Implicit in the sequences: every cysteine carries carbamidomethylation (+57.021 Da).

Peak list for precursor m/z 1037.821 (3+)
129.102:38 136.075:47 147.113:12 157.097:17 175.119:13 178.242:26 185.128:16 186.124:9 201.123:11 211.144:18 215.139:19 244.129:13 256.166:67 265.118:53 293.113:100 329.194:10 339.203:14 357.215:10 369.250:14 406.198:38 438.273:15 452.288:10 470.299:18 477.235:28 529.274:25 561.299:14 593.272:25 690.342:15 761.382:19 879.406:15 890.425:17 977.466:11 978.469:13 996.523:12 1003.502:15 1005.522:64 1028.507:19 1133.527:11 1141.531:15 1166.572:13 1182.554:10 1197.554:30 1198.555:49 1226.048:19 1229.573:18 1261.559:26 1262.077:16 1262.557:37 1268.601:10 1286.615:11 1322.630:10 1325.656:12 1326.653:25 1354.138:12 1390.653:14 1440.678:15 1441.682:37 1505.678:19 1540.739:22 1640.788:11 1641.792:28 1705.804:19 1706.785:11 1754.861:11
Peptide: YEIALAADSTNGFSM(ox)KETYLEAENGKDK 0.90
Formula: C134H207N33O50S
Theoretical neutral mass: 3110.4390 Da
Intensity explained: 42%
Bond coverage: 13 of 27
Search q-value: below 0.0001
Neutral mass: 3110.441 Da
Residues the ladder does not order: Y1-E2, A7-S14, M15-T18, N24-D27
Peak annotations:
129.102 38 y1-H2O
136.075 47 imm(Y)
147.113 12 y1
157.097 17 ?
175.119 13 ?
178.242 26 ?
185.128 16 ?
186.124 9 ?
201.123 11 ?
211.144 18 ?
215.139 19 ?
244.129 13 y2-H2O
256.166 67 ALA internal
265.118 53 a2
293.113 100 b2
329.194 10 ?
339.203 14 ?
357.215 10 ?
369.250 14 IALA internal
406.198 38 b3
438.273 15 ?
452.288 10 ?
470.299 18 ?
477.235 28 b4
529.274 25 ?
561.299 14 y5
593.272 25 ?
690.342 15 y6
761.382 19 y7
879.406 15 ?
890.425 17 y8
977.466 11 ?
978.469 13 ?
996.523 12 ?
1003.502 15 y9
1005.522 64 ?
1028.507 19 ?
1133.527 11 ?
1141.531 15 ?
1166.572 13 y10
1182.554 10 ?
1197.554 30 ?
1198.555 49 ?
1226.048 19 y22(2+)
1229.573 18 y23-CH4SO(2+)
1261.559 26 y23(2+)
1262.077 16 ?
1262.557 37 ?
1268.601 10 ?
1286.615 11 ?
1322.630 10 ?
1325.656 12 ?
1326.653 25 ?
1354.138 12 ?
1390.653 14 ?
1440.678 15 b14
1441.682 37 ?
1505.678 19 ?
1540.739 22 ?
1640.788 11 ?
1641.792 28 ?
1705.804 19 ?
1706.785 11 ?
1754.861 11 ?

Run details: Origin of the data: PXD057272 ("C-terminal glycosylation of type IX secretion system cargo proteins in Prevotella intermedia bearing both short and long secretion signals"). The biological source of the sample is Prevotella intermedia ATCC 25611 = DSM 20706. Sample conditions: strain: ATCC 25611; medium: brain-heart infusion and tryptic soy broth with hemin, vitamin K and cysteine; time: 24 h growth. The protease here was trypsin. Acquisition was done on Orbitrap Fusion Lumos.